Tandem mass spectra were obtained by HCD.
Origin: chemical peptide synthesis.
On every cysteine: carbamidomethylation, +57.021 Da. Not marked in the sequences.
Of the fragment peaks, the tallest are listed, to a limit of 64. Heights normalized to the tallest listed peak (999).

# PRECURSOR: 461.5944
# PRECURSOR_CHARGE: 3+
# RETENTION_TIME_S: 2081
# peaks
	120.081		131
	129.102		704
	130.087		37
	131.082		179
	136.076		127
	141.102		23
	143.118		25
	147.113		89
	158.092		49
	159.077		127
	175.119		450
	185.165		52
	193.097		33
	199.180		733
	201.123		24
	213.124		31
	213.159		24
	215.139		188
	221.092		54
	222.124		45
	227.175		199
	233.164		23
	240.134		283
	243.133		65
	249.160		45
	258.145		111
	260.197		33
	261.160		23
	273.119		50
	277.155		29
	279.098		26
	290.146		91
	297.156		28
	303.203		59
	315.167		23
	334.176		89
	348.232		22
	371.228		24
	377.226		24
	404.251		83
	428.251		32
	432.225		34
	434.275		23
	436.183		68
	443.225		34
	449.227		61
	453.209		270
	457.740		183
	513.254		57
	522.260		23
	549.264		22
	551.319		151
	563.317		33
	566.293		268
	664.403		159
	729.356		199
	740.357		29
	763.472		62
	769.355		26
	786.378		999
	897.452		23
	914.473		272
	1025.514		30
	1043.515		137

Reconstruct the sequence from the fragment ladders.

Charge 3+ and m/z 461.5944 put the neutral mass of the precursor at 1381.761 Da.

The y ions, taken from the C-terminus, build up from water plus a proton (19.018):
y1 175.119: +156.101 = R
y2 290.146: +115.027 = D
y3 453.209: +163.063 = Y
y4 566.293: +113.084 = L/I
y5 729.356: +163.063 = Y
y6 786.378: +57.022 = G
y7 914.473: +128.095 = K
y8 1043.515: +129.042 = E
Whole peptide (MH+) minus the last y ion: 339.25 = a gap, left open

Reading, N- to C-terminus: [gap 339.25]EKGYLYDR (unresolved stretches are given as masses). Any L could be I.

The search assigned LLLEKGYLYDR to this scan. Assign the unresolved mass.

339.25 Da is LLL, whose residues add up to 339.252.
The peptide's calculated mass is 1381.761 Da.

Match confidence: firm
Ion assignments: y1 +R 175.119, y2 +D 290.146, y3 +Y 453.209, y4 +L 566.293, y5 +Y 729.356, y6 +G 786.378, y7 +K 914.473, y7 2+ 457.740, y8 +E 1043.515, y8 2+ 522.260, b2 +LL 227.175, y1-NH3 158.092, y2-NH3 273.119, y3-NH3 436.183, y4-NH3 549.264, y6-NH3 769.355, y7-NH3 897.452, y7-NH3 2+ 449.227, y8-H2O 1025.514, y8-H2O 2+ 513.254, a2 199.180, int GY-CO 193.097, int LE-CO 215.139, int GY 221.092, int EK-H2O 240.134, int LE 243.133, int YL-CO 249.160, int EK 258.145, int YL 277.155, int YD 279.098, int EKG-H2O 297.156, int EKG 315.167, int GYL 334.176, int LEK 371.228, int LEKG 428.251, imm. Y 136.076